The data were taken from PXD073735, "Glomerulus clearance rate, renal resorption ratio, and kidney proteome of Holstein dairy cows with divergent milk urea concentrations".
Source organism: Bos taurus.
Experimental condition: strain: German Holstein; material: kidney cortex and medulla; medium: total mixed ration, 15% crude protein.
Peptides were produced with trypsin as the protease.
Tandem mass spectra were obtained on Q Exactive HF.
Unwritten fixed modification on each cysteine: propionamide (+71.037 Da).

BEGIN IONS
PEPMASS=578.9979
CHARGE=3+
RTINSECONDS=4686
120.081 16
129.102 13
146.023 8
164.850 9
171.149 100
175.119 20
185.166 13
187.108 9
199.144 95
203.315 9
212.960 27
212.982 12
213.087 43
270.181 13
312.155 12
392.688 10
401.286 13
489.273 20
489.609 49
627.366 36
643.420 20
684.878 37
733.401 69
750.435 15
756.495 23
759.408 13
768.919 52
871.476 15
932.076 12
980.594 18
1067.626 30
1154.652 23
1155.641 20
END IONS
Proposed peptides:
1) VVAPDVSSSHLELLLR 0.99
PTMs: none | Calculated monoisotopic mass: 1733.9676 Da | Bonds covered: 11 of 15 | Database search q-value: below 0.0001 | Protein: Two pore channel 3 (TPC3, C4IXV8) | Position in protein: 333-348 | Precursor neutral mass: 1733.972 Da | Residues the ladder does not order: S9-H10, E12-L13
Peaks accounted for:
y1: 175.119
y3: 401.286
y5: 643.420
y6: 756.495
y8: 980.594
y9: 1067.626
y10: 1154.652
y11^2+: 627.366
y12^2+: 684.878
y13^2+: 733.401
y13^3+: 489.273
y14^2+: 768.919
b2: 199.144
b3: 270.181
a2: 171.149
internal VS: 187.108
internal PD: 213.087
internal PDV: 312.155